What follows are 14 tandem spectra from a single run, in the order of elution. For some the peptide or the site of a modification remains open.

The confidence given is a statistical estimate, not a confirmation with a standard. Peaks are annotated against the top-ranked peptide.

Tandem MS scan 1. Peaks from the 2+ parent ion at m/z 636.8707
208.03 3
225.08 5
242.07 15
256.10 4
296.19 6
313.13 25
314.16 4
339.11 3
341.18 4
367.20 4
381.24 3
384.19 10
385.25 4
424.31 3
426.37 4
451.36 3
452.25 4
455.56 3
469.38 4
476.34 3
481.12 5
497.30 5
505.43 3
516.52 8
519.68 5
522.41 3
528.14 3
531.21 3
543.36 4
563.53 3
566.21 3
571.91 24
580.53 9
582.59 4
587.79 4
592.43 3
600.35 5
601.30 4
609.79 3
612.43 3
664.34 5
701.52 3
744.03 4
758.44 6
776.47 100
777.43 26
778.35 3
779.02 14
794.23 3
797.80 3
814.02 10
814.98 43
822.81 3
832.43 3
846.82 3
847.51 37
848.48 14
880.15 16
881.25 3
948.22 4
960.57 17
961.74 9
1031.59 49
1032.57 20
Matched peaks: 776.47 -> y7+, 1031.59 -> y10+, 847.51 -> y8+, 777.43 -> y7+ M+1, 313.13 -> b3+, 1032.57 -> y10+ M+1, 960.57 -> y9+, 242.07 -> b2+, 848.48 -> y8+ M+1, 580.53 -> y11++, 961.74 -> y9+ M+1, 516.52 -> y10++, 758.44 -> y7-H2O+, 296.19 -> b3-NH3+, 497.30 -> b5+, 225.08 -> b2-NH3+, 664.34 -> b7-NH3+, 469.38 -> a5+, 426.37 -> b4+, 592.43 -> y5+
Sequence: IQALAPSSMKVK
ID confidence: 0.99
Modifications: none; Precursor mass error: -0.2 ppm; Matched intensity: 60%; Species: Schizosaccharomyces pombe; Specificity: one end was not made by the enzyme

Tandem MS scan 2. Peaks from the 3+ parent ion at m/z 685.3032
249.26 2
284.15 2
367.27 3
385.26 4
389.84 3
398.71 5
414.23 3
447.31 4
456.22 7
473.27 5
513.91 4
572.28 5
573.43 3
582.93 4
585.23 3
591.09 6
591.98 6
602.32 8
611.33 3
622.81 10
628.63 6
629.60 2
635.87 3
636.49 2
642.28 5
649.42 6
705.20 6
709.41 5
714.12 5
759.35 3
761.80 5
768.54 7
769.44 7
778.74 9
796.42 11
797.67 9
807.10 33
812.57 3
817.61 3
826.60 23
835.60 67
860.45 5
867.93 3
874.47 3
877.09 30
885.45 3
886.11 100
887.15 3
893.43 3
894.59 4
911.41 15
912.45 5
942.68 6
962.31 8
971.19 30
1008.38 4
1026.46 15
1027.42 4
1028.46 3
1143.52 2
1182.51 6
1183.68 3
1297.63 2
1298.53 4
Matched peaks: 886.11 -> y17++, 835.60 -> y16++, 807.10 -> y15++, 971.19 -> y19++, 877.09 -> y17-H2O++, 826.60 -> y16-H2O++ or b17-NH3++, 911.41 -> y8+, 1026.46 -> y9+, 796.42 -> y7+, 622.81 -> y18-H2O+++, 778.74 -> y14++, 1182.51 -> y11+, 942.68 -> y18++, 649.42 -> y12++, 473.27 -> y4+, 709.41 -> y6+, 912.45 -> y8+ M+1, 398.71 -> y7++, 1027.42 -> y9+ M+1, 385.26 -> b4+, 1183.68 -> y11+ M+1, 367.27 -> b4-H2O+, 893.43 -> y8-H2O+, 1143.52 -> b12+, 1297.63 -> y12+, 249.26 -> y2+
Sequence: IGITGGEEDGVDN[Deamidated]SHVSHTE
ID confidence: 0.99
Modifications: deamidation on N13; Precursor mass error: +0.3 ppm; Matched intensity: 71%; Species: Schizosaccharomyces pombe

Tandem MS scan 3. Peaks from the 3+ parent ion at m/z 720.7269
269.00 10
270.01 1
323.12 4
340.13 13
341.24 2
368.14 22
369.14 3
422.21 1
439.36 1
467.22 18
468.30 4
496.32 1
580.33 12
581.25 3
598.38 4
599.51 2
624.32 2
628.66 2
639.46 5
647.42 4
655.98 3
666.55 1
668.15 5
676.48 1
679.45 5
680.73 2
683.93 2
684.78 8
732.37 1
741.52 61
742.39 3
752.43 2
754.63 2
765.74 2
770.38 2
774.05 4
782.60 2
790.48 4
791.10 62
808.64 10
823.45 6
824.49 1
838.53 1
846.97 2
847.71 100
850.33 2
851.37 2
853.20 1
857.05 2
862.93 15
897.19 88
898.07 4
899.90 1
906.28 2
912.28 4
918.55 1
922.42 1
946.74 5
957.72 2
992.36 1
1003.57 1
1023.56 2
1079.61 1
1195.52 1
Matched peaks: 847.71 -> y17++, 897.19 -> y18++, 791.10 -> y16++, 741.52 -> y15++, 368.14 -> b4+, 467.22 -> b5+, 340.13 -> a4+, 580.33 -> b6+, 269.00 -> b3+, 684.78 -> y13++, 823.45 -> y7+, 679.45 -> b7+, 946.74 -> y19++, 468.30 -> b5+ M+1, 655.98 -> y12++, 581.25 -> b6+ M+1, 369.14 -> b4+ M+1, 850.33 -> b10+, 624.32 -> y5+, 851.37 -> b10+ M+1, 824.49 -> y7+ M+1
Sequence: [Delta:H(2)C(2)]-AGNVVIVGGGDTATVAKKYGKE
ID confidence: 0.90
Modifications: an acetaldehyde adduct on the N-terminus; Precursor mass error: +0.1 ppm; Matched intensity: 79%; Species: Schizosaccharomyces pombe

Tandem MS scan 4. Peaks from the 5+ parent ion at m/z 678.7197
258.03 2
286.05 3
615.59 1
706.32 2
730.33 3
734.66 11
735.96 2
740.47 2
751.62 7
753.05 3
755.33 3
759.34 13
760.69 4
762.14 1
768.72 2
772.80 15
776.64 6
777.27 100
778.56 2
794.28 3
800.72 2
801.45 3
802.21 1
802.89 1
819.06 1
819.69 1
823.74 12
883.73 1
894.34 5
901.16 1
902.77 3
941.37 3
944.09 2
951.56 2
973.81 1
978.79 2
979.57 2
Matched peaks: 751.62 -> y14++, 894.34 -> y16++, 760.69 -> y21+++, 286.05 -> b2+, 902.77 -> y25+++, 800.72 -> y15++, 978.79 -> y27+++
Sequence: VWAVNN[Deamidated]GHMTPSGHNWVSGQGSGPRIQEKEE
ID confidence: 0.30
Also possible: VWAVNNGHMTPSGHN[Deamidated]WVSGQGSGPRIQEKEE (0.20); VWAVNNGHMTPSGHNWVSGQGSGPRIQ[Deamidated]EKEE (0.15); VWAVNNGHMTPSGHNWVSGQ[Deamidated]GSGPRIQEKEE (0.15); anything else (0.20)
The fragments leave the site open.

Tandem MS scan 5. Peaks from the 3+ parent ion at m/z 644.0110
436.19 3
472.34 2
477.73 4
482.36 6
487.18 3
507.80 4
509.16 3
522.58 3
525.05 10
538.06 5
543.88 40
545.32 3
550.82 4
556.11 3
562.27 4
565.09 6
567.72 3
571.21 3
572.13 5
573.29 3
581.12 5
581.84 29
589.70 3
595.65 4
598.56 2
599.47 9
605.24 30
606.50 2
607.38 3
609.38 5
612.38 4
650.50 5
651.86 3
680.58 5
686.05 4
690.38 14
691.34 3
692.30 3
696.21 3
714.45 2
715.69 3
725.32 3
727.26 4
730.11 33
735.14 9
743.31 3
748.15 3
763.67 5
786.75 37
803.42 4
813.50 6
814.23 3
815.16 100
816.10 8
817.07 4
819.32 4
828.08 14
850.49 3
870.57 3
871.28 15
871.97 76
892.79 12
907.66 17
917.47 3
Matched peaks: 815.16 -> b17++, 543.88 -> b17+++, 786.75 -> b16++, 730.11 -> b15++, 605.24 -> b19+++, 871.28 -> b18++, 525.05 -> b16+++, 472.34 -> y5+
Sequence: SLKTGNAGARN[Deamidated]AC[Carbamidomethyl]GVIGIAV
ID confidence: 0.70
Also possible: SLKTGN[Deamidated]AGARNAC[Carbamidomethyl]GVIGIAV (0.15); anything else (0.15)
The fragments leave the site open.
Species: Schizosaccharomyces pombe

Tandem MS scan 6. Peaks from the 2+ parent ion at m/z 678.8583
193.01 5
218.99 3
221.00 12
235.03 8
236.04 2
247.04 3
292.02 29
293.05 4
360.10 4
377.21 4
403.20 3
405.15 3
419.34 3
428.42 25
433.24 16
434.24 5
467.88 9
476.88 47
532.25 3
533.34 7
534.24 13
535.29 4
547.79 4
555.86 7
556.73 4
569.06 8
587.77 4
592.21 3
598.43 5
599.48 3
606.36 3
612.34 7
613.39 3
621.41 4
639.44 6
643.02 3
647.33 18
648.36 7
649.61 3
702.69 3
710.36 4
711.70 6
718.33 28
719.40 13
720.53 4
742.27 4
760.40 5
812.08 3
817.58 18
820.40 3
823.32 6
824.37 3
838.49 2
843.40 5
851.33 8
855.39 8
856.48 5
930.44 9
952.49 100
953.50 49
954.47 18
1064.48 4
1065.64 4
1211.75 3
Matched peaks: 952.49 -> y8+, 953.50 -> y8+ M+1, 476.88 -> y8++, 292.02 -> b3+, 718.33 -> y6+, 428.42 -> y7++, 647.33 -> y5+, 954.47 -> b9+, 534.24 -> y4+, 719.40 -> y6+ M+1, 221.00 -> b2+, 467.88 -> y8-H2O++, 855.39 -> y7+, 648.36 -> y5+ M+1, 533.34 -> y9++, 823.32 -> b8+, 193.01 -> a2+, 856.48 -> y7+ M+1, 535.29 -> y4+ M+1, 710.36 -> b7+, 621.41 -> b6-H2O+, 377.21 -> a4+, 405.15 -> b4+, 824.37 -> b8+ M+1, 403.20 -> y3+, 247.04 -> y2+
Sequence: GYALPHAIMRLD
ID confidence: 0.99
Modifications: none; Precursor mass error: +0.0 ppm; Matched intensity: 69%; Species: Schizosaccharomyces pombe; Specificity: one end was not made by the enzyme

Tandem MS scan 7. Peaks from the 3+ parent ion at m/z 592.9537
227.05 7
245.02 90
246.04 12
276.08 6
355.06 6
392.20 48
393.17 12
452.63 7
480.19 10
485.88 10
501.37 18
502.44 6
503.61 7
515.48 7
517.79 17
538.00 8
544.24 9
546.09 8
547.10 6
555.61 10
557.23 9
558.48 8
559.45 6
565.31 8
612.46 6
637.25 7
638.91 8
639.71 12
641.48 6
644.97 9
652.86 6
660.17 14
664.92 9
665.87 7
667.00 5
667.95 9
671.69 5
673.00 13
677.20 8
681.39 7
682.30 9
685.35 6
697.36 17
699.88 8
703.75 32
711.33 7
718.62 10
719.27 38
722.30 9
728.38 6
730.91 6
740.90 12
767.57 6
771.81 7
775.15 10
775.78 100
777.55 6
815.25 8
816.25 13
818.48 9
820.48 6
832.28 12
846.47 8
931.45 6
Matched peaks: 501.37 -> y4+, 660.17 -> y11++, 480.19 -> y8++ or y12-H2O+++, 818.48 -> b7+, 544.24 -> y14+++ or b14+++, 638.91 -> b11++, 565.31 -> b10-H2O++, 846.47 -> y7+, 771.81 -> y13++, 685.35 -> b6-H2O+, 276.08 -> y2+, 502.44 -> y4+ M+1, 728.38 -> y12++, 931.45 -> b8+
Sequence: FSSHMLDLSEEPKKE
ID confidence: 0.99
Modifications: none; Precursor mass error: -0.4 ppm; Matched intensity: 15%; Species: Schizosaccharomyces pombe; Specificity: one end was not made by the enzyme

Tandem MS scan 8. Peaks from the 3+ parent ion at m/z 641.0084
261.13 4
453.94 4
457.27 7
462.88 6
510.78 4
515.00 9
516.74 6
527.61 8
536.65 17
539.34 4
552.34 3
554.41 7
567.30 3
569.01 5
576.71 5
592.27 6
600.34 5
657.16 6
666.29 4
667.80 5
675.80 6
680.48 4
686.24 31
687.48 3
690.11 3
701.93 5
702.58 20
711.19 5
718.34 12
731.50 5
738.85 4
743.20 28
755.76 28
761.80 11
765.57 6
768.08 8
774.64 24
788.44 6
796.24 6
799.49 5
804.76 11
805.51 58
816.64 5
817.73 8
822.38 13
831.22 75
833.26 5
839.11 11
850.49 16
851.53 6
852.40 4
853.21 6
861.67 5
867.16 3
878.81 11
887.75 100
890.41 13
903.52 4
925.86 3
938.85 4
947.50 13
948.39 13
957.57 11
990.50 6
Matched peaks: 887.75 -> b16++, 831.22 -> b15++, 774.64 -> b14++, 536.65 -> y10++, 850.49 -> b7+, 947.50 -> b8+, 718.34 -> y13++, 957.57 -> y9-NH3+, 851.53 -> b7+ M+1, 788.44 -> y7+, 731.50 -> y6+, 600.34 -> b5+, 261.13 -> y2+, 903.52 -> y8+, 567.30 -> b10++
Sequence: MKLNISYPAN[Deamidated]GTQKLIE
ID confidence: 0.98
Modifications: deamidation on N10; Precursor mass error: +0.4 ppm; Matched intensity: 40%

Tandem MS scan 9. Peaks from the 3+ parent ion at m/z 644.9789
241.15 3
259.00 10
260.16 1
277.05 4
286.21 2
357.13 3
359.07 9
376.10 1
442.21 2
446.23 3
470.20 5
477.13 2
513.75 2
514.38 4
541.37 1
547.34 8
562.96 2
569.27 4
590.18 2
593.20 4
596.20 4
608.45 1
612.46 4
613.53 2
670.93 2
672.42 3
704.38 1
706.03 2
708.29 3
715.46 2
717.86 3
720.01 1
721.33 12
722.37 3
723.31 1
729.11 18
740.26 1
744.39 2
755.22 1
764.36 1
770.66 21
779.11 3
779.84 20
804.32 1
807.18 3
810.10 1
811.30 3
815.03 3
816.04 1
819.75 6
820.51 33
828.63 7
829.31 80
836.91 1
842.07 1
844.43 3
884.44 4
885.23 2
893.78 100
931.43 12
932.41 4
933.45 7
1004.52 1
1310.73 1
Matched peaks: 893.78 -> b16++, 829.31 -> b15++, 770.66 -> b14-H2O++, 779.84 -> b14++, 729.11 -> b13++, 931.43 -> y16++, 259.00 -> y2-H2O+, 359.07 -> y3-NH3+, 547.34 -> b15-H2O+++ or b15-NH3+++, 933.45 -> b8-H2O+, 884.44 -> b16-H2O++, 277.05 -> y2+, 593.20 -> b5+, 672.42 -> b12++, 446.23 -> b4+, 708.29 -> b6+, 477.13 -> y4+
Sequence: AFKVFDKDGN[Deamidated]GYITVEE
ID confidence: 0.90
Modifications: deamidation on N10; Precursor mass error: -0.2 ppm; Matched intensity: 67%; Species: Schizosaccharomyces pombe

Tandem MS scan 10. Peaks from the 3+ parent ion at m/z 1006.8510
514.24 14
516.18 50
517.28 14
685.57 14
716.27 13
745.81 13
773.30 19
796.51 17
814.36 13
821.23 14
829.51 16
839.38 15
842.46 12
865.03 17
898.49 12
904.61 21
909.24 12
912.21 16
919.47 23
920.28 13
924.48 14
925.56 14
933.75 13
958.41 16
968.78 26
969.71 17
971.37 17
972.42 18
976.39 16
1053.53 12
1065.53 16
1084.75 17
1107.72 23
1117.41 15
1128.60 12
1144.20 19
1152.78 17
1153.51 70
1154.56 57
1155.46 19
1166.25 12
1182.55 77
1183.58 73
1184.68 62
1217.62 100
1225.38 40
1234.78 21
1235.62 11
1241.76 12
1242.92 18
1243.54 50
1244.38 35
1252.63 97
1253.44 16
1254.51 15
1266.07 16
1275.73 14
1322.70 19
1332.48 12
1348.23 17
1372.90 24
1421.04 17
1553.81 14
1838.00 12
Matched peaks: 1252.63 -> b30++, 1182.55 -> b12+, 1183.58 -> b12+ M+1, 1153.51 -> y14+, 1154.56 -> y14+ M+1, 516.18 -> y5+, 1243.54 -> b30-H2O++ or b30-NH3++, 1152.78 -> b27++, 1065.53 -> b11-H2O+, 924.48 -> b21-H2O++, 517.28 -> y5+ M+1, 933.75 -> b21++, 1053.53 -> b24++, 1166.25 -> y28-H2O++
Sequence: LIAAGN[Deamidated]EKLATVPTGGAASAAPAAAAGGAAPAAEE
ID confidence: 0.45
Also possible: anything else (0.55)

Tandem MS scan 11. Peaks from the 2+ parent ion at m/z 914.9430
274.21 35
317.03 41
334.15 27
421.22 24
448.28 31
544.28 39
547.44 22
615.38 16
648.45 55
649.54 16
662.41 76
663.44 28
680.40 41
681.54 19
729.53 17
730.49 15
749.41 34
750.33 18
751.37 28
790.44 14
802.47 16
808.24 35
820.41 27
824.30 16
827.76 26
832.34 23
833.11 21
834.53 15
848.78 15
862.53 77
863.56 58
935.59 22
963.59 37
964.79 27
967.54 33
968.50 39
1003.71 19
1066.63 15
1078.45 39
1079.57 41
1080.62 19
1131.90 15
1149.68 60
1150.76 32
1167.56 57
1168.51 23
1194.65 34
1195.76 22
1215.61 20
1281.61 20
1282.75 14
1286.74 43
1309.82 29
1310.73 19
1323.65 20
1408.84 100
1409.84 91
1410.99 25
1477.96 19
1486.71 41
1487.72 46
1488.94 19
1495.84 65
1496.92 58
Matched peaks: 1408.84 -> b13+, 1409.84 -> b13+ M+1, 862.53 -> b8+, 662.41 -> b6+, 1495.84 -> b14+, 1149.68 -> b11+, 1496.92 -> b14+ M+1, 1167.56 -> y10+, 1487.72 -> y13+ M+1, 1486.71 -> y13+, 680.40 -> y5+, 963.59 -> b9+, 808.24 -> y14++, 749.41 -> b7+, 967.54 -> y8+, 1150.76 -> b11+ M+1, 1309.82 -> b12+, 663.44 -> b6+ M+1, 751.37 -> y6+, 334.15 -> y2+, 964.79 -> b9+ M+1, 421.22 -> y3+, 1168.51 -> y10+ M+1, 935.59 -> a9+, 1323.65 -> y12+, 1310.73 -> b12+ M+1, 681.54 -> y5+ M+1, 750.33 -> b7+ M+1, 834.53 -> a8+
Sequence: TLKYGVSITDAC[Carbamidomethyl]VSWE
ID confidence: 0.99
Modifications: carbamidomethylation on C12; Precursor mass error: +0.1 ppm; Matched intensity: 57%; Species: Schizosaccharomyces pombe; Specificity: one end was not made by the enzyme

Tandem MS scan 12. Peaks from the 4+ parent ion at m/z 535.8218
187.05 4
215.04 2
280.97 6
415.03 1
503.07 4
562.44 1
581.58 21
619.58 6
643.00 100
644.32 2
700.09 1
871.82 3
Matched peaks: 643.00 -> y17+++, 581.58 -> y15+++, 187.05 -> a2+, 871.82 -> y15++, 215.04 -> b2+
Sequence: TLALPFVFKAPIRPDLVRS
ID confidence: 0.40
Also possible: TIALPFVFKAPIRPDLVRS (0.40); anything else (0.20)
Mass alone cannot separate the I and L versions.

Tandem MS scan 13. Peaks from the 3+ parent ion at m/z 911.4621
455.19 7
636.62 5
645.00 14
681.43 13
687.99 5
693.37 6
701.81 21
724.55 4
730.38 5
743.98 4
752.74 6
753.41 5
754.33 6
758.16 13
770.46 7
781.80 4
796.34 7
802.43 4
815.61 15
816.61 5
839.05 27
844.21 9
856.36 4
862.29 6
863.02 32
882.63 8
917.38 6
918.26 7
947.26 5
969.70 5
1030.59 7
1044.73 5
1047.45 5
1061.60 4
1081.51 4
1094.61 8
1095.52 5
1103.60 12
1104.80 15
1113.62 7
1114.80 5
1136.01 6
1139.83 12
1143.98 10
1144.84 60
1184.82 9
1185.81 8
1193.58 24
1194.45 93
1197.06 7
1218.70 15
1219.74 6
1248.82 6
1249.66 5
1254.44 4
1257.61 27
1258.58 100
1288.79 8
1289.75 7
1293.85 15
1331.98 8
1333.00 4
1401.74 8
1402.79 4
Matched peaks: 1257.61 -> b22++, 839.05 -> b22+++, 1193.58 -> b21++, 701.81 -> b12++, 1218.70 -> y11+, 815.61 -> b14++, 645.00 -> b11++, 758.16 -> b13++, 681.43 -> b6+, 1139.83 -> y20++, 1103.60 -> y10+, 1143.98 -> b20++, 844.21 -> b15++, 1184.82 -> b21-H2O++, 1094.61 -> b19++, 1288.79 -> b11+, 1401.74 -> b12+, 455.19 -> b4+, 1289.75 -> b11+ M+1, 1219.74 -> y11+ M+1, 969.70 -> b8+, 1402.79 -> b12+ M+1, 802.43 -> y7+
Sequence: ILNNPEC[Carbamidomethyl]KN[Deamidated]GFILDGFPRTVVQAE
ID confidence: 0.95
Modifications: carbamidomethylation on C7 and deamidation on N9; Precursor mass error: +0.2 ppm; Matched intensity: 35%; Species: Schizosaccharomyces pombe

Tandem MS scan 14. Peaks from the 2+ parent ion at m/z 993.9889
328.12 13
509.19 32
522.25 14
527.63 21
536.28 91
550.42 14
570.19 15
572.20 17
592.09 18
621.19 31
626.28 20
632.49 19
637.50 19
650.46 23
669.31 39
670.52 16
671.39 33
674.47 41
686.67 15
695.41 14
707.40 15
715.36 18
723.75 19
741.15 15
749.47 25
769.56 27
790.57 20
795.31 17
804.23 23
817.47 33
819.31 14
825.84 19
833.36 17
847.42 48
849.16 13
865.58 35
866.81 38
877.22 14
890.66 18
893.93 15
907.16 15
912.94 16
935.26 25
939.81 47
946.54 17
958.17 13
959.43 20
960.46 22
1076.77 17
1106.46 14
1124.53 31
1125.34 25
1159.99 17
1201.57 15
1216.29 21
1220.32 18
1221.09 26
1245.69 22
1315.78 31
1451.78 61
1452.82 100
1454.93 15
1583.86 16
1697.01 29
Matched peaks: 536.28 -> y5+, 1451.78 -> b15+, 669.31 -> b7+, 1124.53 -> b12+, 1125.34 -> b12+ M+1, 1201.57 -> y12-H2O+, 570.19 -> a6+, 1106.46 -> y11+, 328.12 -> b3+
Sequence: [Delta:H(2)C(2)]-VSDVGNAVLDGADLVMLSGE
ID confidence: 0.25
Also possible: anything else (0.75)

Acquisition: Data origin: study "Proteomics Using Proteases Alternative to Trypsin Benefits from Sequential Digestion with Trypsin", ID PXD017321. Organism(s): Schizosaccharomyces pombe OY26. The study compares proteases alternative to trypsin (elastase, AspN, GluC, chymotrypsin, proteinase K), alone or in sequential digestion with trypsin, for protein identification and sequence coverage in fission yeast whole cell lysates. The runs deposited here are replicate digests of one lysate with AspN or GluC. Conditions of this sample: strain: oy26; material: whole cell lysate; extract: in-gel digest with GluC. The sample was digested using Glu-C. The measurements used LTQ Orbitrap Elite as the mass spectrometer and CID for fragmentation. Low-resolution MS/MS; allow 0.5 m/z on fragment masses.